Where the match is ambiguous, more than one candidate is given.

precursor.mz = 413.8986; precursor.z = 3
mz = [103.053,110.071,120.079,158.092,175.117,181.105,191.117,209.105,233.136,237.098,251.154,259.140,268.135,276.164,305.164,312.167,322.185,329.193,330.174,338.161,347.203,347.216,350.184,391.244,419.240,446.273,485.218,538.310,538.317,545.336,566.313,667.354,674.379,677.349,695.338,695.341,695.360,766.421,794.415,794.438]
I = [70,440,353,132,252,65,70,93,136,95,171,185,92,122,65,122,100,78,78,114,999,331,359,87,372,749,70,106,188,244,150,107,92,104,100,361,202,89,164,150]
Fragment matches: y1 at 175.117; y2 at 276.164; y3 at 347.203; y4 at 446.273; y5 at 545.336; y6 at 674.379; b4 at 419.240; b5 at 566.313; b6 at 695.360; b7 at 794.415; y1-NH3 at 158.092; y2-NH3 at 259.140; y3-H2O at 329.193; y3-NH3 at 330.174; b6-H2O at 677.349; a4 at 391.244; a5 at 538.310; a6 at 667.354; a7 at 766.421; HA-CO internal at 181.105; HA internal at 209.105; LHA internal at 322.185; HAFE internal at 485.218; imm(H) at 110.071; imm(F) at 120.079
Rank 1: PLHAFEVVATR (99%)
Modifications: none | Theoretical neutral mass: 1238.6772 Da | Share of listed intensity explained: 69% | Measured neutral mass: 1238.674 Da

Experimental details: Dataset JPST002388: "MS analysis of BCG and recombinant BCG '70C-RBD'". Recorded for this sample: organism: Mycobacterium bovis BCG; medium: Sauton medium; extract: SDS-PAGE gel band, in-gel trypsin digest. Cleavage enzyme: trypsin. Spectra from TripleTOF 5600.